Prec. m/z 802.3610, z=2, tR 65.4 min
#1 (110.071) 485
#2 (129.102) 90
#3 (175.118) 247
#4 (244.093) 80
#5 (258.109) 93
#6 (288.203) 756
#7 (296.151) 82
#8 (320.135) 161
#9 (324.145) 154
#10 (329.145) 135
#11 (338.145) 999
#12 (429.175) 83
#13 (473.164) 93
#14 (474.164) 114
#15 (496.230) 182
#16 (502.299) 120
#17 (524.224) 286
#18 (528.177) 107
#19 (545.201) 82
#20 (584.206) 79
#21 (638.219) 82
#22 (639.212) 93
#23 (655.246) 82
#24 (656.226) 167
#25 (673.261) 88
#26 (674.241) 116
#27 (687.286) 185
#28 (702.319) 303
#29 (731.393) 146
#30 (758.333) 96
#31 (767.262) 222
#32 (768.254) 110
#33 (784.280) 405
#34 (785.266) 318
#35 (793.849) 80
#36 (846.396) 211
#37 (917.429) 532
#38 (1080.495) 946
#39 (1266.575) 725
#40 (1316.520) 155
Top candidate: AEHWYADNDVDLR
Conf.: confident
Other possibilities: nothing close
Mods: none | Formula: C70H98N20O24 | Calculated monoisotopic mass: 1602.7063 Da | Precursor error: +0.7 ppm | Intensity explained: 71% | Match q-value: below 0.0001 | Order not shown by the fragments: A1-E2, D7-D9, V10-D11
Peak annotations:
#1 (110.071) 485 immonium H
#2 (129.102) 90 n/a
#3 (175.118) 247 y1
#4 (244.093) 80 n/a
#5 (258.109) 93 n/a
#6 (288.203) 756 y2
#7 (296.151) 82 internal-HW-CO
#8 (320.135) 161 b3-H2O
#9 (324.145) 154 internal-HW
#10 (329.145) 135 internal-NDV
#11 (338.145) 999 b3
#12 (429.175) 83 n/a
#13 (473.164) 93 n/a
#14 (474.164) 114 n/a
#15 (496.230) 182 a4
#16 (502.299) 120 y4
#17 (524.224) 286 b4
#18 (528.177) 107 n/a
#19 (545.201) 82 n/a
#20 (584.206) 79 n/a
#21 (638.219) 82 n/a
#22 (639.212) 93 n/a
#23 (655.246) 82 n/a
#24 (656.226) 167 n/a
#25 (673.261) 88 n/a
#26 (674.241) 116 n/a
#27 (687.286) 185 b5
#28 (702.319) 303 y11++
#29 (731.393) 146 n/a
#30 (758.333) 96 n/a
#31 (767.262) 222 n/a
#32 (768.254) 110 n/a
#33 (784.280) 405 n/a
#34 (785.266) 318 n/a
#35 (793.849) 80 p-NH3++
#36 (846.396) 211 y7
#37 (917.429) 532 y8
#38 (1080.495) 946 y9
#39 (1266.575) 725 y10
#40 (1316.520) 155 b11

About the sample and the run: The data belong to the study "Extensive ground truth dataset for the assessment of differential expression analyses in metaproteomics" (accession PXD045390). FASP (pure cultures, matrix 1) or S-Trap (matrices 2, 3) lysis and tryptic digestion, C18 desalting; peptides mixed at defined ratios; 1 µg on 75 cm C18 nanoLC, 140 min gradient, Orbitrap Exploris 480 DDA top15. The proteins underwent trypsin digestion. Mass spectrometer: Orbitrap Exploris 480. Fragmentation method: HCD.